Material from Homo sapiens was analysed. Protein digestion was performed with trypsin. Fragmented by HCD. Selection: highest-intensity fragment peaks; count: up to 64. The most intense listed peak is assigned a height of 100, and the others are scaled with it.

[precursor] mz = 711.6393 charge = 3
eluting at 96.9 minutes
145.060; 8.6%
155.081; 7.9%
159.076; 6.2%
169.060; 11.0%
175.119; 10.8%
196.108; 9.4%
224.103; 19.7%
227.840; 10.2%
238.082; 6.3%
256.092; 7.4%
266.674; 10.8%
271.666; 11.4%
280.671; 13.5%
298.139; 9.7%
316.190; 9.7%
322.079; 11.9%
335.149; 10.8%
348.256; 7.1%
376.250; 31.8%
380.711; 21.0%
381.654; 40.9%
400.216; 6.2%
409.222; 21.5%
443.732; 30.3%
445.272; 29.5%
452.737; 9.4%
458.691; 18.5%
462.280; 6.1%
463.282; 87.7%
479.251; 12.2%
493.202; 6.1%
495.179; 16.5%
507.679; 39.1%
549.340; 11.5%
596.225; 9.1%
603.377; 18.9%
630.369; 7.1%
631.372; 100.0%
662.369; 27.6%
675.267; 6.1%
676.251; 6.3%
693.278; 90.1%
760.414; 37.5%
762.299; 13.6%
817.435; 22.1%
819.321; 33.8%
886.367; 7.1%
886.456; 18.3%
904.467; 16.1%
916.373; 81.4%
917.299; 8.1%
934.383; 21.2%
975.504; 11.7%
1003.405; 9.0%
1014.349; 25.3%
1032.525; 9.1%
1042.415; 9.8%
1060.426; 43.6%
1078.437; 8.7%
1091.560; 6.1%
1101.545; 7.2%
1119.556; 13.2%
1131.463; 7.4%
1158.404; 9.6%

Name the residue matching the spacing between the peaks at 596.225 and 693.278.
Between the peaks lies a gap of 97.053, matching proline (P), for which the residue mass is 97.053.

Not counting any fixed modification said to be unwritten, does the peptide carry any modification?
Yes. Present: a TMTpro tag on the N-terminus, phosphorylation on S13, carbamidomethylation on C16 and carbamidomethylation on C17.

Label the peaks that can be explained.
175.119 [y1 +R], 335.149 [y2 +C(cam)], 495.179 [y3 +C(cam)], 596.225 [y4 +T], 693.278 [y5 +P], 917.299 [y7 +GS(ph)], 1014.349 [y8 +P], 507.679 [y8++], 1158.404 [y10 +GS], 376.250 [b1 +(tmtpro)-A], 463.282 [b2 +S], 631.372 [b4 +PA], 760.414 [b5 +E], 817.435 [b6 +G], 904.467 [b7 +S], 975.504 [b8 +A], 1032.525 [b9 +G], 1119.556 [b10 +S], 675.267 [y5-H2O], 676.251 [y5-NH3], 762.299 [y6-H3PO4], 381.654 [y6-H3PO4++], 819.321 [y7-H3PO4], 916.373 [y8-H3PO4], 458.691 [y8-H3PO4++], 1003.405 [y9-H3PO4], 1060.426 [y10-H3PO4], 1131.463 [y11-H3PO4], 445.272 [b2-H2O], 886.456 [b7-H2O], 1101.545 [b10-H2O], 348.256 [a1], 603.377 [a4], 1091.560 [a10], 145.060 [internal GS], 155.081 [internal PG], 159.076 [internal SA], 298.139 [internal PAE], 322.079 [internal PGS(ph)]

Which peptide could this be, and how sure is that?
(tmtpro)-ASPAEGSAGSPGS(ph)PTC(cam)C(cam)R
Chance of being right: 99%

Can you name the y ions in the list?
y1, y2, y3, y4, y5, y7, y8 and y10.